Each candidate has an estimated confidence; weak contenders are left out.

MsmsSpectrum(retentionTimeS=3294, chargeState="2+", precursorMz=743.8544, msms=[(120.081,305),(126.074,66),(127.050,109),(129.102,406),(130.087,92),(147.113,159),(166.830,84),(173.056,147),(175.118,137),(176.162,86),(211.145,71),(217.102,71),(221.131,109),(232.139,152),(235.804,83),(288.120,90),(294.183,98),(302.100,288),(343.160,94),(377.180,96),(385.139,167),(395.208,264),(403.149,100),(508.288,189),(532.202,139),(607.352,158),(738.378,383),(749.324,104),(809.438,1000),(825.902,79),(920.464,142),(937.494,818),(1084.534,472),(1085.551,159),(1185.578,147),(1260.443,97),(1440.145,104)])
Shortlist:
1. N(deam)GETFQAMVLYGR (confidence 99%)
Calculated mass: 1485.6922 Da
Explained intensity: 59%
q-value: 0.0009
Labelled peaks: y1 +R = 175.12 | y2 +G = 232.14 | y3 +Y = 395.21 | y4 +L = 508.29 | y5 +V = 607.35 | y7 +AM = 809.44 | y8 +Q = 937.49 | b2 +N(deam)G = 173.06 | b3 +E = 302.10 | b4 +T = 403.15 | b7 +FQA = 749.32 | y8-NH3 = 920.46 | b4-H2O = 385.14 | b5-H2O = 532.20 | int. GET = 288.12 | int. TFQ = 377.18 | imm. F = 120.08

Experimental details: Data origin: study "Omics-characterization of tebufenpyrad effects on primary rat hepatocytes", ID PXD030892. Sample origin: Rattus norvegicus. Recorded for this sample: treatment: vehicle (DMSO); dose: 0 µM (1% DMSO); time: 24 h. The enzyme used for digestion was trypsin. Instrument for these spectra: Q Exactive.